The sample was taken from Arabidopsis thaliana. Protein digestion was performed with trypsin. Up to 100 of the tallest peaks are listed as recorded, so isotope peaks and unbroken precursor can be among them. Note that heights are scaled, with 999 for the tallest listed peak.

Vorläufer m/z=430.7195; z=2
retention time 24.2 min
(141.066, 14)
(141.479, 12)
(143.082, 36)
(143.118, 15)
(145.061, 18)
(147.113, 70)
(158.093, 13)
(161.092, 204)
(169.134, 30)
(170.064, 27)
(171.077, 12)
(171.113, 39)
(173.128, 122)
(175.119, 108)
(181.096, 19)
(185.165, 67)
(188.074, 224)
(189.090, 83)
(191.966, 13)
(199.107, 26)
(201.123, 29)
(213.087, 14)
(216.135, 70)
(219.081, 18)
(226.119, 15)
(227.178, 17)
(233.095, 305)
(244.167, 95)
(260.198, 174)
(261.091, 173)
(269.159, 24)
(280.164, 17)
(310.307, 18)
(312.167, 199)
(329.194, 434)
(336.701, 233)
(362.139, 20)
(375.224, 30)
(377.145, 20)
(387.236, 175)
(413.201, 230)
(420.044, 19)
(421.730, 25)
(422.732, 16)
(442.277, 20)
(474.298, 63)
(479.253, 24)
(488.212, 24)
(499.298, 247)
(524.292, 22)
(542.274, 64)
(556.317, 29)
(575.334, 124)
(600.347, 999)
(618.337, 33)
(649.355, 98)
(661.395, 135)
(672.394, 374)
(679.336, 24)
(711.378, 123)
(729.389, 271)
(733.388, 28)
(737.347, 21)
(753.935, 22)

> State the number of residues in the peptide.
It contains 8 residues.

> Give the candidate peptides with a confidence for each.
METGIPGR
Est. probability: 99%

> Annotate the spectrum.
y6+ = 600.347 | y3+ = 329.194 | a2+ = 233.095 | y7+ = 729.389 | y5+ = 499.298 | y3-NH3+ = 312.167 | b2+ = 261.091 | y7-H2O+ = 711.378 | y1+ = 175.119 | GI internal = 171.113 | y4+ = 442.277 | b3+ = 362.139 | GI-CO internal = 143.118 | y1-NH3+ = 158.093

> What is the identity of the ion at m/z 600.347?
m/z 600.347 is y6+: the last 6 residues (TGIPGR), charge 1+.

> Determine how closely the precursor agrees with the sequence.
The deviation from the calculated m/z of 430.7184 is +2.6 ppm.

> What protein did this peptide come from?
Uncharacterized zinc finger CCHC domain-containing protein At4g19190 (At4g19190, Q8VZ67), residues 193 to 200 (other genes whose proteins hold it: 2).